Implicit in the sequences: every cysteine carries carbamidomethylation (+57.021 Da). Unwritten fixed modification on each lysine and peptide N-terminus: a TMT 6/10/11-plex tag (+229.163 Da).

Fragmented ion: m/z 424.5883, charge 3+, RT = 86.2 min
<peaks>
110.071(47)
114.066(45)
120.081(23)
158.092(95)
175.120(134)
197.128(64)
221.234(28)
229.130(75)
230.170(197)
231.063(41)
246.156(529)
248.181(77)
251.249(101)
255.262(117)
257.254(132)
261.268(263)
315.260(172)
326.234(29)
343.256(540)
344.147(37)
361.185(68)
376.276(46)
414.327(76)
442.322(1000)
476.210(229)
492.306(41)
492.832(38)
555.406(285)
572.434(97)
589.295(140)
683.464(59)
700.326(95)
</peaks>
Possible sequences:
- IVLQIDN[Deamidated]AR, probability 99%
Modified residues: deamidation on N7
Formula: C53[13C]4H99N14[15N]O17
Explained intensity: 77%
Bond coverage: 8 of 8
Stretches of unproven order: none
Explained peaks: {"175.120": "y1+ +R", "246.156": "y2+ +A", "361.185": "y3+ +N[Deamidated]", "476.210": "y4+ +D", "589.295": "y5+ +I", "343.256": "b1+ +I", "442.322": "b2+ +V", "555.406": "b3+ +L", "683.464": "b4+ +Q", "158.092": "y1-NH3+", "229.130": "y2-NH3+", "700.326": "y6-NH3+", "315.260": "a1+", "414.327": "a2+", "231.063": "internal DN[Deamidated]", "344.147": "internal IDN[Deamidated]", "230.170": "tag ion"}

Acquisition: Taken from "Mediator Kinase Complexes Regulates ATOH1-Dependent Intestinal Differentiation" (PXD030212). Organism: Mus musculus. Recorded for this sample: material: small intestinal organoids. The digestion used trypsin. Tandem mass spectra were obtained on Orbitrap Exploris 480.